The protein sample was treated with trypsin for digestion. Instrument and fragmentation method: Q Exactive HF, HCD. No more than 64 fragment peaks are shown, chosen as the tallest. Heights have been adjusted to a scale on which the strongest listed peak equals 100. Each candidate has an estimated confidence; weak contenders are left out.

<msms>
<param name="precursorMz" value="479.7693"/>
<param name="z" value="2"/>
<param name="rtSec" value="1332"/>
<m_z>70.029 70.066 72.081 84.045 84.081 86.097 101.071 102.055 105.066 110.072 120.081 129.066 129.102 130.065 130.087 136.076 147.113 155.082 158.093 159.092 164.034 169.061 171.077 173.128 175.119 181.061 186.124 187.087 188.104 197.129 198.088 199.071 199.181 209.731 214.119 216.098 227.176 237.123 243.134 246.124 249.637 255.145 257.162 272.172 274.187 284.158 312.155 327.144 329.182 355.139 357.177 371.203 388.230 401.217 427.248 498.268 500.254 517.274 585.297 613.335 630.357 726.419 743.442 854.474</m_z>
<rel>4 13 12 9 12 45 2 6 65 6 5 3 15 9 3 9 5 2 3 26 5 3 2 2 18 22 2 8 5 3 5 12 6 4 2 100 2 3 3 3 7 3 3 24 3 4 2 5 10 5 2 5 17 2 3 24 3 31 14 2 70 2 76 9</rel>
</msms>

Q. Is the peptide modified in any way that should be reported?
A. No modifications to list.

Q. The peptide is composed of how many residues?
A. It contains 8 residues.

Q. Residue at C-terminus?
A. R = arginine.

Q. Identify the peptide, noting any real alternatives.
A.
- SQILENVR	0.99

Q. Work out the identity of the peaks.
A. 72.08 V immonium, 84.05 E-H2O immonium, 86.10 L/I immonium, 101.07 Q immonium, 102.06 E immonium, 158.09 y1-NH3, 175.12 y1, 186.12 int(NV-CO), 188.10 a2, 198.09 b2-H2O, 199.07 b2-NH3, 199.18 int(IL-CO), 214.12 int(NV), 216.10 b2, 227.18 int(IL), 243.13 int(LE), 257.16 y2-NH3, 274.19 y2, 312.16 b3-NH3, 329.18 b3, 357.18 int(LEN), 371.20 y3-NH3, 388.23 y3, 427.25 y7-H2O²⁺, 517.27 y4, 613.34 y5-NH3, 630.36 y5, 726.42 y6-NH3, 743.44 y6, 854.47 y7-NH3

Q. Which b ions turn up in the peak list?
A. b2 and b3.